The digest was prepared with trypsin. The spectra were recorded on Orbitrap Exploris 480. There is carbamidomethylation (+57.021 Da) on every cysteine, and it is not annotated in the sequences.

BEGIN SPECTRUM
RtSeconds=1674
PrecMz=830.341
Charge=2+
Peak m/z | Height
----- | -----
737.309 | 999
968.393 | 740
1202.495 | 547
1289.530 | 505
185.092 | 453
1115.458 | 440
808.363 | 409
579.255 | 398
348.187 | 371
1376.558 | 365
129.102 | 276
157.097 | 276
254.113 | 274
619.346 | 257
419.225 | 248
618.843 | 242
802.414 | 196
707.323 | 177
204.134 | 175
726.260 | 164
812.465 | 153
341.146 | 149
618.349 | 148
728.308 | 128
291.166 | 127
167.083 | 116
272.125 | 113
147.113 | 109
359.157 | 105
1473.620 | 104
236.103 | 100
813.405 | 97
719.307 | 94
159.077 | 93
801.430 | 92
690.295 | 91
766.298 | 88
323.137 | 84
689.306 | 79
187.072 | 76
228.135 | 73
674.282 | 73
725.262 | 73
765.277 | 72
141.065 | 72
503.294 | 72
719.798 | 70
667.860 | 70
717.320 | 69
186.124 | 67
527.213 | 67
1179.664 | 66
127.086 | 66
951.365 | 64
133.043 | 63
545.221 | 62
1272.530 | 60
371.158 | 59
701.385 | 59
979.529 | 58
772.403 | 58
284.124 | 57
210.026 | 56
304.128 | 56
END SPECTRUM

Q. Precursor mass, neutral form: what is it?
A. Taking the proton mass 1.00728 off the m/z and then multiplying by 2 gives 1658.667 Da.

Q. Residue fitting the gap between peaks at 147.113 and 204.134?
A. The gap equals 57.021 and corresponds to glycine (G), which has a residue mass of 57.021.

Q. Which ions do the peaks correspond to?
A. 129.10 y1-18 | 133.04 Imm-C(cam) | 147.11 y1 | 157.10 int(PS-28) | 159.08 a2 | 167.08 int(PS-18) | 185.09 int(PS) | 186.12 y2-18 | 187.07 b2 | 204.13 y2 | 254.11 int(PSS-18) | 272.13 int(PSS) | 284.12 b3 | 291.17 y3 | 348.19 y4 | 359.16 int(PSSS) | 371.16 b4 | 419.23 y5 | 527.21 b6-18 | 545.22 b6 | 579.26 y6 | 674.28 b7-18 | 689.31 y7-18 | 690.30 y7-17 | 728.31 y14-18^2 | 737.31 y14^2 | 808.36 y8 | 951.37 y9-17 | 968.39 y9 | 1115.46 y10 | 1202.50 y11 | 1289.53 y12 | 1376.56 y13 | 1473.62 y14

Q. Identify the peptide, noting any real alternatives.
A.
#1 ADPSSSFCTQCAGSGK (confident, 99%)

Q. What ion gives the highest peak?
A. The annotation at m/z 737.309 is y14^2, which stands for the last 14 residues (PSSSFCTQCAGSGK), charge 2+.

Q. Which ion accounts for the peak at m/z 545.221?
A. You are looking at b6 at m/z 545.221, which corresponds to the first 6 residues (ADPSSS), charge 1+.